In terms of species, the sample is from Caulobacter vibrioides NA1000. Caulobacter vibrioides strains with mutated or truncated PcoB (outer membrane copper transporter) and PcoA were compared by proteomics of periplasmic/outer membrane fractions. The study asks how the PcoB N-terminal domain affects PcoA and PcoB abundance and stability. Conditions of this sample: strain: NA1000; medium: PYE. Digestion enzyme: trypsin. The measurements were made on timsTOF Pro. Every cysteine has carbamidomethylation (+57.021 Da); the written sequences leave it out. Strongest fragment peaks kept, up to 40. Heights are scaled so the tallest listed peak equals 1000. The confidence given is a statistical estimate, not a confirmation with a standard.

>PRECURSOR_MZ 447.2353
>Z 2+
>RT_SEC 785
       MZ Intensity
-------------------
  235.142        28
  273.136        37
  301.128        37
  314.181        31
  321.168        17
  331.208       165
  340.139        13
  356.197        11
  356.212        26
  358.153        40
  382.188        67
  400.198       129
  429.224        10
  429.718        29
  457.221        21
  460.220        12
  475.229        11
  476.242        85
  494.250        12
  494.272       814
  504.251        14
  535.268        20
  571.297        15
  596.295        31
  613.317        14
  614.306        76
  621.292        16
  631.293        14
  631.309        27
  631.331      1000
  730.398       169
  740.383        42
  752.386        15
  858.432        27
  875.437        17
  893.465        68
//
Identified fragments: 331.208 y3 +GVR; 494.272 y4 +Y; 631.331 y5 +H; 730.398 y6 +V; 400.198 b3 +YVH; 314.181 y3-NH3; 614.306 y5-NH3; 382.188 b3-H2O; 235.142 a2; 893.465 precursor; 273.136 int HY-CO; 301.128 int HY; 358.153 int HYG; 457.221 int VHYG
Rank 1: YVHYGVR (confidence 0.99)
Elemental formula: C42H60N12O10; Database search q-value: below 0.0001; Precursor neutral mass: 892.456 Da; Stretches of unproven order: G5-R7